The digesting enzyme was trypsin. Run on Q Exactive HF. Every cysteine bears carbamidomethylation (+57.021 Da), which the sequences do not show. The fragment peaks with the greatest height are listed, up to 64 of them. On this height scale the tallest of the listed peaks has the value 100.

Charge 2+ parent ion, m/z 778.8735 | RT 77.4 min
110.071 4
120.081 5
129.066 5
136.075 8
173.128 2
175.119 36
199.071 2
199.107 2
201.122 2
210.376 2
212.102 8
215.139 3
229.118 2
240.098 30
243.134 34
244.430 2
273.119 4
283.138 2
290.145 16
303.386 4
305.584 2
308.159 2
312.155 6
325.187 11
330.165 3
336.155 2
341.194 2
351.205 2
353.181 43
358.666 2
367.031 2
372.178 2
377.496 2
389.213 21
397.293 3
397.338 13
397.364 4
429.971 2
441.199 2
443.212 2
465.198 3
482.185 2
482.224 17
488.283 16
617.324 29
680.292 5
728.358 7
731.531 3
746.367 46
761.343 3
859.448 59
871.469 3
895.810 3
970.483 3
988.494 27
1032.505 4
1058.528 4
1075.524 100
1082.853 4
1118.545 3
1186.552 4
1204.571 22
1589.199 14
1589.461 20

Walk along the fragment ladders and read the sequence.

Precursor at m/z 778.8735 and 2+, hence neutral mass 1555.732 Da.

y fragments, read from the C-terminus, starting with one water and one proton (19.018):
y1 175.119: +156.101 = R
y2 290.145: +115.026 = D
y3 389.213: +99.068 = V
y4 488.283: +99.070 = V
y5 617.324: +129.041 = E
y6 746.367: +129.043 = E
y7 859.448: +113.081 = L/I
y8 988.494: +129.046 = E
y9 1075.524: +87.030 = S
y10 1204.571: +129.047 = E
Last y ion to MH+: 352.17 = a gap (residues unknown)

Take a proton (1.007) as the start and read the b series from the N-terminus:
b ion 240.098: +239.091 = a gap (residues unknown)
b ion 353.181: +113.083 = L/I
b ion 482.224: +129.043 = E

So far the sequence reads [gap 239.091]LESELEEVVDR, with masses in place of the unread parts. Read L as L or I.

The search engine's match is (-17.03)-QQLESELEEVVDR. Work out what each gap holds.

(-17.03)-QQ accounts for the 239.091 gap (calc. 239.091).
Whole peptide: calculated 1555.737 Da, measured 1555.732.

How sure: 99%
Fragment matches:
y9+	1075.524
y7+	859.448
y6+	746.367
b3+	353.181
y1+	175.119
int(LE)	243.134
b2+	240.098
y5+	617.324
y8+	988.494
y10+	1204.571
y3+	389.213
b4+	482.224
y4+	488.283
y2+	290.145
a3+	325.187
a2+	212.102
y6-H2O+	728.358
int(LES-H2O)	312.155
b6-H2O+	680.292
y10-H2O+	1186.552
y2-NH3+	273.119
int(LE-CO)	215.139
int(LES)	330.165
y8-H2O+	970.483
b4-NH3+	465.198
int(EV-CO)	201.122
b3-NH3+	336.155
int(EVVD)	443.212
int(EV)	229.118
int(ELE)	372.178